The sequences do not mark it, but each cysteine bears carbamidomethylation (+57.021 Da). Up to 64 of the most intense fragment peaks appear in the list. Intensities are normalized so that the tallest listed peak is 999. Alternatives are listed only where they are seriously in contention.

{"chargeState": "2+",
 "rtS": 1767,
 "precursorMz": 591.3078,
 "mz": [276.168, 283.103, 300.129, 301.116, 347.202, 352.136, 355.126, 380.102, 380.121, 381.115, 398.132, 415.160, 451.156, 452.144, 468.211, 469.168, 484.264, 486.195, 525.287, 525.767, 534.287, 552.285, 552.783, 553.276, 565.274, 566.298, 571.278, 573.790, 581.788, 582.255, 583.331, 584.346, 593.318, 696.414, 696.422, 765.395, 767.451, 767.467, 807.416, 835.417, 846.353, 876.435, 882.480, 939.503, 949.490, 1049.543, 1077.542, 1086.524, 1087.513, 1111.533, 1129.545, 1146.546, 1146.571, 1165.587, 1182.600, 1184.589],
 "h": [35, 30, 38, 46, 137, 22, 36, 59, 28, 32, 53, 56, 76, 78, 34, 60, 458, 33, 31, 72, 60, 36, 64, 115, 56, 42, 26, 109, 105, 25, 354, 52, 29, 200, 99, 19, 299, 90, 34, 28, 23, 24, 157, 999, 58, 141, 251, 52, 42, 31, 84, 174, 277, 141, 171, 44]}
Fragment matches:
276.168	y2 +TR
347.202	y3 +A
484.264	y4 +H
583.331	y5 +V
696.414	y6 +L
767.451	y7 +A
882.480	y8 +D
939.503	y9 +G
534.287	y10^2+ +Q
300.129	b3 +NQG
415.160	b4 +D
486.195	b5 +A
835.417	b8 +LVH
566.298	y5-NH3
1049.543	y10-H2O
525.287	y10-H2O^2+
525.767	y10-NH3^2+
283.103	b3-NH3
398.132	b4-NH3
469.168	b5-NH3
582.255	b6-NH3
807.416	a8
301.116	QGD internal
Possible peptides: {"NQGDALVHATR": "99%"}
Modified residues: none; Formula: C48H80N18O17; Calculated mass: 1180.5949 Da; Intensity explained: 57%; Bonds covered: 9 of 10; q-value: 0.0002; Measured neutral mass: 1180.601 Da; Order taken from the database: T10-R11

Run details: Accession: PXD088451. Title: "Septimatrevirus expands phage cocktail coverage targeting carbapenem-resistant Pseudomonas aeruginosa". Digestion was done with trypsin. Data acquired on timsTOF HT.